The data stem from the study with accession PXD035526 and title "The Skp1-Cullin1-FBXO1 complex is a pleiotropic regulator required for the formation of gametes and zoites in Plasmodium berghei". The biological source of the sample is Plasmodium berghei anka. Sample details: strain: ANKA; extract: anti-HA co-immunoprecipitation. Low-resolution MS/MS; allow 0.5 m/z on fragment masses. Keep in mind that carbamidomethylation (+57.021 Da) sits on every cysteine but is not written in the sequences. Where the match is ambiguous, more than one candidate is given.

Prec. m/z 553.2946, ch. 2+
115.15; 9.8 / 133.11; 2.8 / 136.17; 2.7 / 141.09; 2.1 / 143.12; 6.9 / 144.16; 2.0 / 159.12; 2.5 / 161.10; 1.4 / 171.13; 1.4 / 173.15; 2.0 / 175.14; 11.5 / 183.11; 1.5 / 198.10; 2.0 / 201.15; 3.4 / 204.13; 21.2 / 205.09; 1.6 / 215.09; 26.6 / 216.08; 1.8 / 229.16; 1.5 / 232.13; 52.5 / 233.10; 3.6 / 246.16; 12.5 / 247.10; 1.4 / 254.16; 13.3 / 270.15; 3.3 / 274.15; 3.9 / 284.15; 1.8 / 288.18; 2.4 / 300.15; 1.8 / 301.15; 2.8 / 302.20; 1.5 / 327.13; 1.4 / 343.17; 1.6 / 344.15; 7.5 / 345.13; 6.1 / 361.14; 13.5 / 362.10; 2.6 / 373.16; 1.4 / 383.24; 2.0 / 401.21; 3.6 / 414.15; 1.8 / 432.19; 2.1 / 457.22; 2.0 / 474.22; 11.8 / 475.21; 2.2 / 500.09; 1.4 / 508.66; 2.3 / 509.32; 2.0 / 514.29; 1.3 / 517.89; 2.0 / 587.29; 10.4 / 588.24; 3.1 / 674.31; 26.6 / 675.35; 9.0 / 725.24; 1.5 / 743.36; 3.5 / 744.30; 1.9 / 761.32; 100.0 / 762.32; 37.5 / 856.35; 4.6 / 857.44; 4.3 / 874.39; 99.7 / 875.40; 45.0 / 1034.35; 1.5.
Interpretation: ACLSSLIWR
Match probability: 99%
Calculated mass: 1104.5750 Da
Explained intensity: 77%
Stretches of unproven order: A1-C2
Ions assigned:
- immonium W, 159.12
- y1, 175.14
- a2, 204.13
- b2, 232.13
- y2-NH3, 344.15
- b3, 345.13
- y2, 361.14
- y2 isotope, 362.10
- b4, 432.19
- y3-NH3, 457.22
- y3, 474.22
- y3 isotope, 475.21
- y8-H2O 2+, 508.66
- y4, 587.29
- y4 isotope, 588.24
- y5, 674.31
- y5 isotope, 675.35
- y6-H2O, 743.36
- y6, 761.32
- y6 isotope, 762.32
- y7-H2O, 856.35
- y7, 874.39
- y7 isotope, 875.40